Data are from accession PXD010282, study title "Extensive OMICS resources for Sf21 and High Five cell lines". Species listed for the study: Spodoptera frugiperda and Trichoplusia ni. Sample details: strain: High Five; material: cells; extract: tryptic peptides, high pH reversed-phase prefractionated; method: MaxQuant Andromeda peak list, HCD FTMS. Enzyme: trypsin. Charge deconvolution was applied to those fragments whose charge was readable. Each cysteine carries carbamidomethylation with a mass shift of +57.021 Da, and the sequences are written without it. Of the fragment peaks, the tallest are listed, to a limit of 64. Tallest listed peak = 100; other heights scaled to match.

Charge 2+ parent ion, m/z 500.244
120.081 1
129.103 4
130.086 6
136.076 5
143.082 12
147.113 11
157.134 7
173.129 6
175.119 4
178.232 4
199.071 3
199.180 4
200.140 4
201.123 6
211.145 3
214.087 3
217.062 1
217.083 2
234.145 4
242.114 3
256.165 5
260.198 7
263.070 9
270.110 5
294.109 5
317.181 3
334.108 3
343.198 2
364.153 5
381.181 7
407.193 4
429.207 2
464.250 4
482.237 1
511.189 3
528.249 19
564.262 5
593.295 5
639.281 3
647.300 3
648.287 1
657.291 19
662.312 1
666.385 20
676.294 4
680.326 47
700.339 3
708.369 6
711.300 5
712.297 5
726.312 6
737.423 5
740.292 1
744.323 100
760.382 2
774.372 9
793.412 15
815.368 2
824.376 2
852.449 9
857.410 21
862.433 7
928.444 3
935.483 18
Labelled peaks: 120.081 -> F immonium | 129.103 -> y1-18 | 130.086 -> y1-17 | 143.082 -> b2 | 147.113 -> y1 | 173.129 -> int(IS-28) | 199.071 -> int(SE-18) | 201.123 -> int(IS) | 217.083 -> int(SE) | 234.145 -> y2 | 256.165 -> b3 | 317.181 -> y3-64 | 343.198 -> b4 | 364.153 -> y3-17 | 381.181 -> y3 | 429.207 -> y7^2+ | 464.250 -> y4-64 | 511.189 -> int(SEFM(+15.99)) | 528.249 -> y4 | 593.295 -> y5-64 | 639.281 -> y5-18 | 657.291 -> y5 | 680.326 -> y6-64 | 726.312 -> y6-18 | 744.323 -> y6 | 793.412 -> y7-64 | 857.410 -> y7 | 928.444 -> y8
What it could be: {"AAISEFM(+15.99)SK": "confident, 99%"}
PTMs: oxidation on M7
Formula: C43H70N10O15S
Theoretical neutral mass: 998.4743 Da
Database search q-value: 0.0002
Protein: Atlastin-like isoform X1 (LOC113501762, A0A7E5WDP5)
Observed mass: 998.473 Da
Residues whose order the peaks leave open: none